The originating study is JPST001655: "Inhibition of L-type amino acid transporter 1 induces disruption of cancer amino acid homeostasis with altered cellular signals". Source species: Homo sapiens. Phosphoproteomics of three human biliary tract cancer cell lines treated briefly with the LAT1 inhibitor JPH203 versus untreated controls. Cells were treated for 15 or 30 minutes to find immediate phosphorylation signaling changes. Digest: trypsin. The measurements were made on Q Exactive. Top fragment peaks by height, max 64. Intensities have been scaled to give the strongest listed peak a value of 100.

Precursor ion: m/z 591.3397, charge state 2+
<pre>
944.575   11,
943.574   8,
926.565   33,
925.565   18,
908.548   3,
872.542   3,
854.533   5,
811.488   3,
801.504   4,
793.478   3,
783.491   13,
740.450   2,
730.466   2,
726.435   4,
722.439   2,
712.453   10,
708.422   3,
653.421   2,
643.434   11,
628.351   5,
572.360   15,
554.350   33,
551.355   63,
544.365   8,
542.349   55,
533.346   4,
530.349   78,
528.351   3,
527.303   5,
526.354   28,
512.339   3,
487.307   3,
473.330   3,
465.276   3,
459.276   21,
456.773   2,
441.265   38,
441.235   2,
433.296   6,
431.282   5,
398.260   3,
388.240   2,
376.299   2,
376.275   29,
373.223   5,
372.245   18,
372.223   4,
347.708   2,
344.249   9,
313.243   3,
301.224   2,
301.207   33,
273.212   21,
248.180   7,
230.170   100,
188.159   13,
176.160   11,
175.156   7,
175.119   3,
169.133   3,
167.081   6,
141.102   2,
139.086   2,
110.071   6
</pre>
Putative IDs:
1) [TMT6plex]-AAS[Phospho]LPGK[TMT6plex]: confident
Mods: a TMT 6/10/11-plex tag on the N-terminus, phosphorylation on S3 and a TMT 6/10/11-plex tag on K7
Chemical formula: C44[13C]8H91N10[15N]2O16P
Theoretical neutral mass: 1180.6623 Da
Matched intensity: 57%
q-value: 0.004
From protein: Transmembrane protein 131 (TMEM131, Q92545)
Organism: Homo sapiens
Order not fixed by the main ion series: none
Peaks accounted for: 376.275 = y1, 433.296 = y2, 530.349 = y3, 643.434 = y4, 441.235 = y6^2, 301.207 = b1, 372.245 = b2, 512.339 = y3-H2O, 712.453 = y5-H3PO4, 783.491 = y6-H3PO4, 441.265 = b3-H3PO4, 554.350 = b4-H3PO4, 708.422 = b6-H3PO4, 273.212 = a1, 344.249 = a2, 542.349 = parent-H3PO4^2, 230.170 = intact tag